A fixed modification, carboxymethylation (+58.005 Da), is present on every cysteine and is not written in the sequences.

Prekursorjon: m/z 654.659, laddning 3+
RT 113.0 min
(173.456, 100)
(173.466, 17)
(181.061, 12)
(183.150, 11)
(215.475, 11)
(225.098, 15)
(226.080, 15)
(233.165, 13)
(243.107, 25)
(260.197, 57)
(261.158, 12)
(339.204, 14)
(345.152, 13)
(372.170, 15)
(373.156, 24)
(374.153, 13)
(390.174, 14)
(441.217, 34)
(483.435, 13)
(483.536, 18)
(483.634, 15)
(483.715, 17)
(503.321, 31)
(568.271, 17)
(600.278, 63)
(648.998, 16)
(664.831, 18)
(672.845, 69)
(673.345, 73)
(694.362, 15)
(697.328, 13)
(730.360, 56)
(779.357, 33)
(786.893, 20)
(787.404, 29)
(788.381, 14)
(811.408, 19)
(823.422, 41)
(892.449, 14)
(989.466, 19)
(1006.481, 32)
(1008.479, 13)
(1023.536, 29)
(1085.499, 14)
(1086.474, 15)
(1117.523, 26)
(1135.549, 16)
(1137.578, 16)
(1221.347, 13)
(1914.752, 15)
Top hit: QNFIDPLQNLCDKDLK
Confidence: high, 99%
Calculated mass: 1960.9564 Da | Explained intensity: 55% | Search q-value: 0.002 | Source protein: Endophilin-A2 (Sh3gl1, Q62419) | Residues: 137-152
Fragment assignments: b2-H2O at 225.098, b2-NH3 at 226.080, internal FI-CO at 233.165, b2 at 243.107, y2 at 260.197, internal FI at 261.158, internal PLQ at 339.204, b3-H2O at 372.170, b3-NH3 at 373.156, b3 at 390.174, y4 at 503.321, b5-H2O at 600.278, y11++ at 672.845, y11++ iso1 at 673.345, b6-H2O at 697.328, y12++ at 730.360, y6 at 779.357, y13++ at 786.893, b7-NH3 at 811.408, y7 at 892.449, y8-NH3 at 989.466, y8 at 1006.481, y9-NH3 at 1117.523

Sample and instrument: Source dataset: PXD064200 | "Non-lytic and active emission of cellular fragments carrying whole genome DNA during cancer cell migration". The sample is from Mus musculus. Digestion enzyme: trypsin. Data acquired on Orbitrap Fusion.